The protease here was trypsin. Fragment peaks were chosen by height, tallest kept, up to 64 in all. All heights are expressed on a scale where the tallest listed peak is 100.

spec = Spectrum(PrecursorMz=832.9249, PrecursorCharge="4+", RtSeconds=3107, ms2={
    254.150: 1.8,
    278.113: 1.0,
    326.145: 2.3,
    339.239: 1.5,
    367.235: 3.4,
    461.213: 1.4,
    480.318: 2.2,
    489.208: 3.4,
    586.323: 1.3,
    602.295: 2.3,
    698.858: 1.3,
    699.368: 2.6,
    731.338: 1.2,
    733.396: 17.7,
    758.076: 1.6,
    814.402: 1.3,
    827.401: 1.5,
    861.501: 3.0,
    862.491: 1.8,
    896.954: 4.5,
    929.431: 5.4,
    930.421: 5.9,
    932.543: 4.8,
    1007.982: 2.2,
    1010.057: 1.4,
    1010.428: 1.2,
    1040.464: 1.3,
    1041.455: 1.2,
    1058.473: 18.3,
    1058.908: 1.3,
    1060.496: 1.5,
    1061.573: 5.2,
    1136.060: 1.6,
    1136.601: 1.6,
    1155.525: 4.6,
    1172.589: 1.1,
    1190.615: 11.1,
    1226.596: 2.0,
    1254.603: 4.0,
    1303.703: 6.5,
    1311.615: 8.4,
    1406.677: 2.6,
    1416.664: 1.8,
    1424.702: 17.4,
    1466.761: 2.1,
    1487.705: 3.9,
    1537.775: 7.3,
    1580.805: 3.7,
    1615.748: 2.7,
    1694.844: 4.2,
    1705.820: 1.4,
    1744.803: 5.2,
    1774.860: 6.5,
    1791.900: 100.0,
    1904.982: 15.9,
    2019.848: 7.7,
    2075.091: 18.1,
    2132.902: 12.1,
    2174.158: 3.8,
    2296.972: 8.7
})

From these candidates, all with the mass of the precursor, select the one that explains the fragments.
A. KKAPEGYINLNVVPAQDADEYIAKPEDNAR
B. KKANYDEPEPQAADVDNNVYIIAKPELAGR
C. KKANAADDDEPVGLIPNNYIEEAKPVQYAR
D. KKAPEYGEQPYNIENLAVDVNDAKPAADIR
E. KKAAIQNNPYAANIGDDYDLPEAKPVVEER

Choose C, KKANAADDDEPVGLIPNNYIEEAKPVQYAR. For the b and y ions, the match counts are 0 for A, 0 for B, 20 for C, 0 for D and 1 for E.

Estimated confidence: high, 99%
Ions assigned:
y15 1791.90
b10 1058.47
y18 2075.09
y6 733.40
b14 1424.70
y16 1904.98
y10 1190.62
b13 1311.62
b15 1537.78
y11 1303.70
y15-NH3 1774.86
b9 929.43
y9 1061.57
b11 1155.53
y14 1694.84
b12 1254.60
y19 2174.16
y13 1580.81
PNNY internal 489.21
PVGL internal 367.24
y7 861.50
b14-H2O 1406.68
PNN internal 326.15
PNNYI internal 602.30
PVGLI internal 480.32
y12 1466.76
a12 1226.60
PVG internal 254.15
b10-H2O 1040.46
b8 814.40
PNNYIE internal 731.34
b10-NH3 1041.46
NY internal 278.11
Probably co-isolated: SLYNC[Carbamidomethyl]DEQAAYSAC[Carbamidomethyl]SLAFRDR, 3+, precursor 833.03. Ions: y12 1416.66, y13 1487.71, y15 1744.80, y19 2296.97